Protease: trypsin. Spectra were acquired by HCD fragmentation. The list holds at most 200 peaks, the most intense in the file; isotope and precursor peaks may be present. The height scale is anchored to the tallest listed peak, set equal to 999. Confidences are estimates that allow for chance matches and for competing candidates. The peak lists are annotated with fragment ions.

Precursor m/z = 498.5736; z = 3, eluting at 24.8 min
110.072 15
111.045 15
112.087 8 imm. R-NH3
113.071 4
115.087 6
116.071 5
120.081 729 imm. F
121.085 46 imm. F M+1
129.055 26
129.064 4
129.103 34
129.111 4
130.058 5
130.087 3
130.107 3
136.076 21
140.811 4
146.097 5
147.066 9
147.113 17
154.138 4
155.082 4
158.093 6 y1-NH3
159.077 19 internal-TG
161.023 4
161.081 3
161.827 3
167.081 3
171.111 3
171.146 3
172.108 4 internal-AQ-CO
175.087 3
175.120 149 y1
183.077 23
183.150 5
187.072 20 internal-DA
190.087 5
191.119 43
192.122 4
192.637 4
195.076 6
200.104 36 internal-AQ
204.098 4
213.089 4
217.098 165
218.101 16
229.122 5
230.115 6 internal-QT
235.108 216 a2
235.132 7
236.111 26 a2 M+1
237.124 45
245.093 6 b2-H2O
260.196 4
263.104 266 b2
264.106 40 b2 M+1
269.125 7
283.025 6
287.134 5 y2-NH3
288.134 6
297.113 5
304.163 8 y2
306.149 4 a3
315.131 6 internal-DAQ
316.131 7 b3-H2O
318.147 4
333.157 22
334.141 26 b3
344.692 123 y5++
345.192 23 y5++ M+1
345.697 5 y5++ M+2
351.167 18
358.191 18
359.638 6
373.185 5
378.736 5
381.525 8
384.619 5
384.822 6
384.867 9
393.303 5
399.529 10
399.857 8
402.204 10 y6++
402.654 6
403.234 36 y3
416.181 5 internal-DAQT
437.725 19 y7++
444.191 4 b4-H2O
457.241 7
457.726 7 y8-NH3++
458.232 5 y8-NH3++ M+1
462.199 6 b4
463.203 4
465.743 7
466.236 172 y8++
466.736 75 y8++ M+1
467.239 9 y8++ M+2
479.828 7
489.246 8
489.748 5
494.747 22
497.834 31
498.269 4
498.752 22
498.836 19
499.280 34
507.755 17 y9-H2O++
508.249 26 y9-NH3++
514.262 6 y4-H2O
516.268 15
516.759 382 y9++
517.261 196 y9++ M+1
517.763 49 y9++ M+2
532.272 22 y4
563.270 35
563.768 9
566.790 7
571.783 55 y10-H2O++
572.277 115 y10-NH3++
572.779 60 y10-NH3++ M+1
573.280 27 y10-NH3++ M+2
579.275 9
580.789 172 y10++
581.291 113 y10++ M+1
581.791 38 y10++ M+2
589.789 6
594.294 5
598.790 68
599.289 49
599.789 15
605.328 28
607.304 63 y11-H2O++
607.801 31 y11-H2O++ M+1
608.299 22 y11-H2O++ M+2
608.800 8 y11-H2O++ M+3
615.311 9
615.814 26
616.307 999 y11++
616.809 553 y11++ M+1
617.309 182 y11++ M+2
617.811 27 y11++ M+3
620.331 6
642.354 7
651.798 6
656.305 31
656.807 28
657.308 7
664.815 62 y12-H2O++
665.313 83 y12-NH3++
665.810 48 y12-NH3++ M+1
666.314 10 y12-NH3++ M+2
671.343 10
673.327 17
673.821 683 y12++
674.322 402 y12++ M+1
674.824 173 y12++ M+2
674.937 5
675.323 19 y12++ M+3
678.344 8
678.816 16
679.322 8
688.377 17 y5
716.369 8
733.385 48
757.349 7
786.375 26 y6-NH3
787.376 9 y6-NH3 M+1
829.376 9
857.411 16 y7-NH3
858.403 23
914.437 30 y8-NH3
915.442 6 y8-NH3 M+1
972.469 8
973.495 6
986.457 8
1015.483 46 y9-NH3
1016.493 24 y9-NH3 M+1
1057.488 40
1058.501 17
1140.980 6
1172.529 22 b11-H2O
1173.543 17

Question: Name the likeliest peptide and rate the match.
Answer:
1) FDAQTGADREVQ[Deamidated]R, probability 99%

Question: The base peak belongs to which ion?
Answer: m/z 616.307 is y11++: the last 11 residues (AQTGADREVQR), charge 2+.

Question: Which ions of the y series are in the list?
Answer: y1, y2, y3, y4, y5, y6, y7, y8, y9, y10, y11 and y12.